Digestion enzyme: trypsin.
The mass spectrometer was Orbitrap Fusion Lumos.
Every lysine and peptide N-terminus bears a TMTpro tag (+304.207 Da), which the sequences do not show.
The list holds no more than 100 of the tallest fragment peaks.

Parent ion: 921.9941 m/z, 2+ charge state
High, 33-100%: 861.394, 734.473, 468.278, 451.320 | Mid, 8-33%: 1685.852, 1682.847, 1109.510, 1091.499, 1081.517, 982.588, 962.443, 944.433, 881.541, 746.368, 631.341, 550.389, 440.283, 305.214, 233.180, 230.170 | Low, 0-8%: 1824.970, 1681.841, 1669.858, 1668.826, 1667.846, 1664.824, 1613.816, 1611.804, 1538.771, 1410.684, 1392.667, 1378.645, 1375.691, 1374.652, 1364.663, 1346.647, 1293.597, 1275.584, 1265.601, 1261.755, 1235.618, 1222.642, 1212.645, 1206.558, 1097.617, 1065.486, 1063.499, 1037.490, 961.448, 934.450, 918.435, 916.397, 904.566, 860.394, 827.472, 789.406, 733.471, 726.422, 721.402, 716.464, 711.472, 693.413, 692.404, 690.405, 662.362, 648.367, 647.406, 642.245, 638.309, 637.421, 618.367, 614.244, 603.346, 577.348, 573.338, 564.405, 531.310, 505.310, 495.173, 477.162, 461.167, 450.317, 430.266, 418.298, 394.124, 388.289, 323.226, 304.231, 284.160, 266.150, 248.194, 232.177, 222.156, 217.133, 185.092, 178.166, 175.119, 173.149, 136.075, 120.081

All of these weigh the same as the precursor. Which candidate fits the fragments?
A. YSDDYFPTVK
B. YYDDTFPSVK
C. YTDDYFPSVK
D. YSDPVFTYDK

Choose B, YYDDTFPSVK. Number of matched b and y ions: 6 for A, 17 for B, 12 for C and 4 for D.

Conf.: high, 99%
Peak assignments:
* 734.473 = y4
* 451.320 = y1
* 861.394 = b4
* 468.278 = b1
* 1109.510 = b6
* 962.443 = b5
* 746.368 = b3
* 305.214 = whole tag
* 440.283 = a1
* 1081.517 = a6
* 881.541 = y5
* 550.389 = y2
* 631.341 = b2
* 982.588 = y6
* 944.433 = b5-H2O
* 1091.499 = b6-H2O
* 637.421 = y3
* 1097.617 = y7
* 1293.597 = b8
* 603.346 = a2
* 934.450 = a5
* 1275.584 = b8-H2O
* 716.464 = y4-H2O
* 1392.667 = b9
* 120.081 = Imm-F
* 1374.652 = b9-H2O
* 136.075 = Imm-Y
* 1212.645 = y8
* 185.092 = PS internal
* 1206.558 = b7
* 266.150 = PSV-H2O internal
* 1364.663 = a9
* 495.173 = YDDT internal
* 1265.601 = a8
* 284.160 = PSV internal
* 394.124 = YDD internal